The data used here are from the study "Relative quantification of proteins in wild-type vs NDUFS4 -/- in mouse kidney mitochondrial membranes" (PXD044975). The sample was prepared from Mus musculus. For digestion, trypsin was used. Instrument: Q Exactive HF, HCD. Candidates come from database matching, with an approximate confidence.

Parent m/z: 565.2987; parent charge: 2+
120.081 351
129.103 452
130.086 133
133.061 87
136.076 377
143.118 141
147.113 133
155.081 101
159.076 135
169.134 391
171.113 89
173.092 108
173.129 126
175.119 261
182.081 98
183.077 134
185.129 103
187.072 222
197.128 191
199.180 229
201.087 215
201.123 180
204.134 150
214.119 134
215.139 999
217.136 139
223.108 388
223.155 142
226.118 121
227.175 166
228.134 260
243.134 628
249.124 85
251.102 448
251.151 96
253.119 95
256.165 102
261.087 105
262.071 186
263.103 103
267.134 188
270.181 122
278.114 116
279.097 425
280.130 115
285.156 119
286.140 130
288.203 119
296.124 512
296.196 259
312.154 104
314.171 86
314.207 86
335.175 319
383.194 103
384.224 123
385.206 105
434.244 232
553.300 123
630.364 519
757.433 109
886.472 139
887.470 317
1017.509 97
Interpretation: LEAADPVVMGK
Confidence: 0.99
Mods: none; Elemental formula: C49H84N12O16S; Monoisotopic mass: 1128.5849 Da; Precursor error: -1.8 ppm; Matched intensity: 34%; Bond coverage: 8 of 10; Species: Mus musculus; Neutral mass: 1128.583 Da; Peptide ends: one end was not made by the enzyme; Order not shown by the fragments: L1-E2, P6-V7
Peaks accounted for:
120.081 351 unknown
129.103 452 y1-H2O
130.086 133 y1-NH3
133.061 87 unknown
136.076 377 unknown
143.118 141 unknown
147.113 133 y1
155.081 101 unknown
159.076 135 unknown
169.134 391 unknown
171.113 89 unknown
173.092 108 unknown
173.129 126 unknown
175.119 261 unknown
182.081 98 unknown
183.077 134 unknown
185.129 103 unknown
187.072 222 unknown
197.128 191 unknown
199.180 229 unknown
201.087 215 unknown
201.123 180 unknown
204.134 150 y2
214.119 134 unknown
215.139 999 a2
217.136 139 unknown
223.108 388 unknown
223.155 142 unknown
226.118 121 unknown
227.175 166 unknown
228.134 260 unknown
243.134 628 b2
249.124 85 unknown
251.102 448 unknown
251.151 96 unknown
253.119 95 unknown
256.165 102 unknown
261.087 105 unknown
262.071 186 unknown
263.103 103 unknown
267.134 188 unknown
270.181 122 unknown
278.114 116 unknown
279.097 425 unknown
280.130 115 unknown
285.156 119 unknown
286.140 130 unknown
288.203 119 unknown
296.124 512 unknown
296.196 259 internal PVV
312.154 104 internal DPV
314.171 86 b3
314.207 86 unknown
335.175 319 y3
383.194 103 internal ADPV
384.224 123 unknown
385.206 105 b4
434.244 232 y4
553.300 123 unknown
630.364 519 y6
757.433 109 unknown
886.472 139 unknown
887.470 317 y9
1017.509 97 unknown